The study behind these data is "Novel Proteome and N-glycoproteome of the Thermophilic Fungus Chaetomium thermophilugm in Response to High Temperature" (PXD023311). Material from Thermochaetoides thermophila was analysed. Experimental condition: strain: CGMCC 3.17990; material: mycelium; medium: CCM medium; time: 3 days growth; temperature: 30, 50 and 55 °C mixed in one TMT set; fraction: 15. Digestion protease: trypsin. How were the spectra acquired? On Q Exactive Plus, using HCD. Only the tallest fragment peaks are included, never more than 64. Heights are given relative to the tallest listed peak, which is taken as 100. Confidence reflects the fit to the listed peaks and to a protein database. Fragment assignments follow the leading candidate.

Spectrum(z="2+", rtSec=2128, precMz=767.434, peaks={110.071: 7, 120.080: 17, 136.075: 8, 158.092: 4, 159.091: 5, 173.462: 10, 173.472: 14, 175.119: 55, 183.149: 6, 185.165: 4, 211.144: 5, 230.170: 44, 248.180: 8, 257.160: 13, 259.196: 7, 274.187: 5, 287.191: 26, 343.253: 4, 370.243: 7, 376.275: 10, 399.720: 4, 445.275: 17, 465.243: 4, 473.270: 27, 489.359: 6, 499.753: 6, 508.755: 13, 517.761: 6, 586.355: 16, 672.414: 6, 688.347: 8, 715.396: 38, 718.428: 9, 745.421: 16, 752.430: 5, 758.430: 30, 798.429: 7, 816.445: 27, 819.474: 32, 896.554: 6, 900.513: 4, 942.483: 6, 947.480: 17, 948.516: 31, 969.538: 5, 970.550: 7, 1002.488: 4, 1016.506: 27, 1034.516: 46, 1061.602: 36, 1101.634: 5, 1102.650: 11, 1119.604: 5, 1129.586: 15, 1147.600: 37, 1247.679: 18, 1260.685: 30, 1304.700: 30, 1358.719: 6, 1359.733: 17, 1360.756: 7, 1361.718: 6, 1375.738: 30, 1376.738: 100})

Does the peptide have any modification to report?
Yes; a TMT 6/10/11-plex tag on the N-terminus.

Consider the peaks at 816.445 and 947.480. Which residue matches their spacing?
Here the gap is 131.035, a match for methionine (M) with its residue mass of 131.040.

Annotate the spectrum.
158.092 y1-17 | 159.091 immonium W | 175.119 y1 | 230.170 intact tag | 257.160 y2-17 | 259.196 a1 | 274.187 y2 | 287.191 b1 | 370.243 y3-17 | 445.275 a2 | 473.270 b2 | 586.355 b3 | 715.396 b4 | 718.428 y6 | 758.430 p-18(2+) | 798.429 b5-18 | 816.445 b5 | 819.474 y7 | 947.480 b6 | 948.516 y8 | 1016.506 b7-18 | 1034.516 b7 | 1061.602 y9 | 1119.604 a8 | 1129.586 b8-18 | 1147.600 b8 | 1247.679 y10 | 1260.685 b9

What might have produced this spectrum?
[TMT6plex]-GWLETMSLLVR
Certainty: very strong, 99%